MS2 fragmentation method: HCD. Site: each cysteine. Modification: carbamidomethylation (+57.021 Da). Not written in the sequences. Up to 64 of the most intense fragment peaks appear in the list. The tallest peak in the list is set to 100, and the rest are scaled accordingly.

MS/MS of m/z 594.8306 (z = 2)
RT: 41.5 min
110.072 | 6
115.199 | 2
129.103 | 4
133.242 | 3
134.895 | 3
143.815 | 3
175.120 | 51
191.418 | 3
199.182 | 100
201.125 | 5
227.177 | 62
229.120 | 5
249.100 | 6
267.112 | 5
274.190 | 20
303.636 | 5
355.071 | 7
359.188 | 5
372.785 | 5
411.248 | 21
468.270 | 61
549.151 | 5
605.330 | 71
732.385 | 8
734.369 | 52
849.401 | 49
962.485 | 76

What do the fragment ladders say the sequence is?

Precursor neutral mass is 1187.647 Da (m/z 594.8306, charge state 2+).

y series | from C-terminus | start H2O + H+ (19.018):
y1 175.120: +156.102 = R
y2 274.190: +99.070 = V
y3 411.248: +137.058 = H
y4 468.270: +57.022 = G
y5 605.330: +137.060 = H
y6 734.369: +129.039 = E
y7 849.401: +115.032 = D
y8 962.485: +113.084 = L/I
Remaining mass between the last y ion and MH+: 226.17 = tentatively L/I + L/I

Combined: [gap 226.17]LDEHGHVR. These steps give only the mass of each gap. Read L as L or I.

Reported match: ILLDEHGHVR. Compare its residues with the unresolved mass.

IL weighs 226.168, for the gap of 226.17.
The whole peptide comes to 1187.641 Da, against 1187.647 measured.

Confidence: almost certain, 99%
Identified fragments: 110.07 -> Imm-H | 175.12 -> y1 | 199.18 -> a2 | 201.13 -> internal-LD-CO | 227.18 -> b2 | 229.12 -> internal-LD | 249.10 -> internal-EH-H2O | 267.11 -> internal-EH | 274.19 -> y2 | 411.25 -> y3 | 468.27 -> y4 | 605.33 -> y5 | 734.37 -> y6 | 849.40 -> y7 | 962.49 -> y8